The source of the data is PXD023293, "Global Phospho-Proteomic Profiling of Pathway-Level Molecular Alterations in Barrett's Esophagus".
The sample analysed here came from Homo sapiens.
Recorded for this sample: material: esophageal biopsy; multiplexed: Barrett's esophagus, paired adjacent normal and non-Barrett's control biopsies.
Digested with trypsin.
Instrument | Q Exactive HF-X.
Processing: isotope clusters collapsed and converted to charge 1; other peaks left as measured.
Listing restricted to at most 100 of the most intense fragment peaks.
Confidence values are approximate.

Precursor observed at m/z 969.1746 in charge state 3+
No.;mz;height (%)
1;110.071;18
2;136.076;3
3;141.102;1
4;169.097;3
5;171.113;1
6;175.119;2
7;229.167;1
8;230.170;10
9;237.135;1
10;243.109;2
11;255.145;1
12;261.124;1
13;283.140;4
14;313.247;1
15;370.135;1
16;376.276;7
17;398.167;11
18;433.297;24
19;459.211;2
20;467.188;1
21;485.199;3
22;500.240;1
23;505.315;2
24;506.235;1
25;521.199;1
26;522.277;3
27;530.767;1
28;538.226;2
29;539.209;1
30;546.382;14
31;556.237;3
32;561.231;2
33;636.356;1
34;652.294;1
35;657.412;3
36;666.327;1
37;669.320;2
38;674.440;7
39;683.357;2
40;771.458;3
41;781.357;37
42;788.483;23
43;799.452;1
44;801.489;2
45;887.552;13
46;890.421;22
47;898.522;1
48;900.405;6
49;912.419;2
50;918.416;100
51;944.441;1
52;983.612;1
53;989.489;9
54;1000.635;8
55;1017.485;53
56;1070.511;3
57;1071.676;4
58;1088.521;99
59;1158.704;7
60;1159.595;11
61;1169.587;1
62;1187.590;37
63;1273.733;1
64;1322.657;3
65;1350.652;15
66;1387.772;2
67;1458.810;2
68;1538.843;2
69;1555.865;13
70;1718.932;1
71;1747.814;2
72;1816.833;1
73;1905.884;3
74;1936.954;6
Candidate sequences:
#1 [+229.1629]-YESGDHVAVYPANDSALVNQLGK[+229.1629] [firm]
Backbone bonds with an ion: 20 of 22
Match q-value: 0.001
Protein: NADPH--cytochrome P450 reductase (POR, P16435)
Location: 314-336
Protein's organism: Homo sapiens
Measured neutral mass: 2904.502 Da
Assigned peaks: Imm-H 110.071 | Imm-Y 136.076 | internal PA-CO 141.102 | internal PA 169.097 | internal VA 171.113 | cleaved tag 230.170 | internal HV 237.135 | internal NQ 243.109 | internal YP 261.124 | internal PAN 283.140 | y1 376.276 | internal PAND 398.167 | y2 433.297 | internal PANDS 485.199 | b7-H2O++ 500.240 | b2 522.277 | y3 546.382 | internal PANDSA 556.237 | y4-NH3 657.412 | b4 666.327 | y4 674.440 | y5-NH3 771.458 | b5 781.357 | y5 788.483 | y6 887.552 | a6 890.421 | b6-H2O 900.405 | b6 918.416 | b16-H2O++ 944.441 | y7-NH3 983.612 | a7 989.489 | y7 1000.635 | b7 1017.485 | b8-H2O 1070.511 | y8 1071.676 | b8 1088.521 | y9 1158.704 | a9 1159.595 | b9-H2O 1169.587 | b9 1187.590 | y10 1273.733 | a10 1322.657 | b10 1350.652 | y11 1387.772 | y12 1458.810 | y13-NH3 1538.843 | y13 1555.865 | y14 1718.932 | b14 1747.814 | b15-H2O 1816.833 | b16 1905.884